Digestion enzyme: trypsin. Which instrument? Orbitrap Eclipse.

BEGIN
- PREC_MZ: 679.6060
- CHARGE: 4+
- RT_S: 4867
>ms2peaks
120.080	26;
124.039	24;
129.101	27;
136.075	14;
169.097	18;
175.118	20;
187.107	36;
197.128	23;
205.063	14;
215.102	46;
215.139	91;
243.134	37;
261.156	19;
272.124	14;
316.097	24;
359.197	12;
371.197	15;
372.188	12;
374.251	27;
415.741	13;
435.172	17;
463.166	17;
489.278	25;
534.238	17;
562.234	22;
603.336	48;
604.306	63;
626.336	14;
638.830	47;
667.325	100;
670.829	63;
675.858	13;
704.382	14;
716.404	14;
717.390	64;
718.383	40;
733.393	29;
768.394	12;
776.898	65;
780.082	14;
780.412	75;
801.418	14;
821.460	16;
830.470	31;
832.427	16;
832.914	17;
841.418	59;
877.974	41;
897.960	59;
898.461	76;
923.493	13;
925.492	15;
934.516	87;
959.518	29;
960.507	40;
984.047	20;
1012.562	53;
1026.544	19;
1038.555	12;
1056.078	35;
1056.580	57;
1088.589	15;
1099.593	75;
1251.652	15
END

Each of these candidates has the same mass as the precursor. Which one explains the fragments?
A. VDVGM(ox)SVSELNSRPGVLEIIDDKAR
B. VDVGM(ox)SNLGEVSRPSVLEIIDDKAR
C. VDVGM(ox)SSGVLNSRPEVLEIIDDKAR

C, that is, VDVGM(ox)SSGVLNSRPEVLEIIDDKAR. Looking at matched b and y ions, we get 16 for A, 16 for B and 20 for C.

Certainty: 99%
Interpreted peaks: 175.118: y1, 187.107: a2, 215.102: b2, 272.124: internal DVG, 359.197: y6^2+, 371.197: b4, 374.251: y3, 415.741: y7^2+, 489.278: y4, 604.306: y5, 704.382: y19^3+, 717.390: y6, 733.393: y20^3+, 801.418: y22^3+, 830.470: y7, 877.974: y15^2+, 934.516: y16^2+, 959.518: y8, 984.047: y17^2+, 1012.562: y18^2+, 1056.078: y19^2+, 1056.580: y19^2+ isotope, 1099.593: y20^2+